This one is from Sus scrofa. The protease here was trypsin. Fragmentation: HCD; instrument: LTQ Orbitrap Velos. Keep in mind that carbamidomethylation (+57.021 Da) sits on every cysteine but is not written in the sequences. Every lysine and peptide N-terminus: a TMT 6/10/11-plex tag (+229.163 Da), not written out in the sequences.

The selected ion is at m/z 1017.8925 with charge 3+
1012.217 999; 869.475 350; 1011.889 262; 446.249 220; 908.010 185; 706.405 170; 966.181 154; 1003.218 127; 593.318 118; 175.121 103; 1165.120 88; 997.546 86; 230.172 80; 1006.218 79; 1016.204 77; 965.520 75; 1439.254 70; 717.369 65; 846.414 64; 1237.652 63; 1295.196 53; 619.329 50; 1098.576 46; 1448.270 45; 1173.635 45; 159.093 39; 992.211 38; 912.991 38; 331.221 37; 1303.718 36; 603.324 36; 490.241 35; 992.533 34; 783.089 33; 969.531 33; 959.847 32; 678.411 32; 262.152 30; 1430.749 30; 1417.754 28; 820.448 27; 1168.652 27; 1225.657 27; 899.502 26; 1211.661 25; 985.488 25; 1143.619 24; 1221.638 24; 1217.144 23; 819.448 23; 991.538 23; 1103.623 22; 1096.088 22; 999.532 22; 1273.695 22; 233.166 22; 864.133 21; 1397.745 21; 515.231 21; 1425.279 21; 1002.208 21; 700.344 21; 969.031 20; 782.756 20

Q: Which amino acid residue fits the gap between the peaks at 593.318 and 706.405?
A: The observed gap, 113.087, agrees with the residue mass of leucine or isoleucine (L/I), 113.084.

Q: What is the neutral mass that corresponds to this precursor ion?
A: That works out to 3050.656 Da: (m/z − 1.00728) × 3.

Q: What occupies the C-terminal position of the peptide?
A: R, arginine.

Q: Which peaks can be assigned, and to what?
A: 175.121 y(1) +R | 262.152 y(2) +S | 490.241 y(5) +GGN | 603.324 y(6) +L | 717.369 y(7) +N | 846.414 y(8) +E | 908.010 y(16)++ | 965.520 y(17)++ +D | 1173.635 y(20)++ +PYR | 820.448 y(21)+++ +I | 1303.718 y(22)++ +F | 869.475 y(22)+++ | 331.221 b(1) +T | 446.249 b(2) +D | 593.318 b(3) +F | 706.405 b(4) +I | 1237.652 b(8) | 619.329 b(8)++ | 819.448 b(12)++ | 969.031 b(14)++ +WL | 1103.623 b(16)++ +LR | 700.344 y(7)-NH3 | 985.488 y(9)-NH3 | 1098.576 y(10)-NH3 | 1211.661 y(11)-NH3 | 1397.745 y(12)-NH3 | 1165.120 y(20)-NH3++ | 1295.196 y(22)-NH3++ | 1430.749 b(23)-NH3++ | 678.411 a(4) | 1011.889 prec-H2O+++ | 1012.217 prec-NH3+++ | 159.093 immonium W | 230.172 whole tag | 969.531 b(14)++ iso1

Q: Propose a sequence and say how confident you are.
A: TDFIPYRDSVLTWLLRENLGGNSR - 99%